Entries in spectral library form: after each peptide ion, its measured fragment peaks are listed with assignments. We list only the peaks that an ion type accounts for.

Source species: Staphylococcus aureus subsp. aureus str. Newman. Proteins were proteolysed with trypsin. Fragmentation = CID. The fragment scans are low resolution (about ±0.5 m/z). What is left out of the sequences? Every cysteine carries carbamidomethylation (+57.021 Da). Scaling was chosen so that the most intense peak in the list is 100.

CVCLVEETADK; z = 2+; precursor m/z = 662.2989
productMz 1064.56 i 100 ion y9
productMz 653.23 i 99 ion precursor-H2O++
productMz 692.29 i 71 ion y6
productMz 791.41 i 59 ion y7
productMz 904.60 i 37 ion y8
productMz 420.19 i 21 ion b3
productMz 232.08 i 19 ion a2
productMz 563.32 i 18 ion y5
productMz 434.24 i 15 ion y4
productMz 533.32 i 13 ion b4
Confidence: high, 99%

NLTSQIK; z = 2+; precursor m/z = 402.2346
productMz 576.36 i 100 ion y5
productMz 393.12 i 97 ion precursor-H2O++
productMz 200.07 i 30 ion a2
productMz 228.11 i 24 ion b2
productMz 475.34 i 8 ion y4
productMz 577.49 i 3 ion y5 13C
productMz 329.23 i 3 ion b3
productMz 689.43 i 2 ion y6
productMz 345.32 i 2 ion y6++
Confidence: high, 98%